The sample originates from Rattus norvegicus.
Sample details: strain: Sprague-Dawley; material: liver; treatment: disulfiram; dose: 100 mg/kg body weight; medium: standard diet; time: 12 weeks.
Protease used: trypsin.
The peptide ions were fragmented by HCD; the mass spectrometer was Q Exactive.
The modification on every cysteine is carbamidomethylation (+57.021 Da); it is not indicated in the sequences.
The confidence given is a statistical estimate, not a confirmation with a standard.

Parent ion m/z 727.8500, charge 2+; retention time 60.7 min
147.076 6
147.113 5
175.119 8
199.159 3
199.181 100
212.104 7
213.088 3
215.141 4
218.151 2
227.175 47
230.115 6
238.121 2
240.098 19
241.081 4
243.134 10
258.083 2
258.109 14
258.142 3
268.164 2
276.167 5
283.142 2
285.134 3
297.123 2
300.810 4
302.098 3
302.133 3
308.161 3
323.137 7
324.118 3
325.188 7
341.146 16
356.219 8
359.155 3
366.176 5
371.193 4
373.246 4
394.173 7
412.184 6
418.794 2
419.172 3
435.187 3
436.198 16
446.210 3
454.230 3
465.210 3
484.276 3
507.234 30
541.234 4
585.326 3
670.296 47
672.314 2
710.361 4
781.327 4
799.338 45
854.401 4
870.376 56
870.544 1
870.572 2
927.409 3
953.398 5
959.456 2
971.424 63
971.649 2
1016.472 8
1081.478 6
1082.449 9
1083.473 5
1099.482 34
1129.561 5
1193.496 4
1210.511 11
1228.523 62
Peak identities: 175.119 = y1 +R | 276.167 = y2 +T | 436.198 = y3 +C | 507.234 = y4 +A | 670.296 = y5 +Y | 799.338 = y6 +E | 870.376 = y7 +A | 971.424 = y8 +T | 1099.482 = y9 +Q | 1228.523 = y10 +E | 227.175 = b2 +LI | 356.219 = b3 +E | 484.276 = b4 +Q | 585.326 = b5 +T | 419.172 = y3-NH3 | 781.327 = y6-H2O | 1081.478 = y9-H2O | 1082.449 = y9-NH3 | 541.234 = y9-H2O++ | 1210.511 = y10-H2O | 199.181 = a2 | 212.104 = int QT-H2O | 215.141 = int IE-CO | 230.115 = int QT | 240.098 = int EQ-H2O | 243.134 = int IE | 258.109 = int EQ | 302.133 = int TAE | 341.146 = int EQT-H2O | 359.155 = int EQT | 371.193 = int IEQ | 435.187 = int AEYA
Proposed sequence: LIEQTAEYACTR [very strong, 99%]
PTMs: only the fixed ones
Calculated mass: 1453.6871 Da
Precursor mass error: -1.2 ppm
Bonds covered: 10 of 11
From protein: Complex I assembly factor ACAD9, mitochondrial (Acad9, B1WC61)
Location: 322-333
Organism: Rattus norvegicus
Neutral mass: 1453.685 Da
Stretches of unproven order: none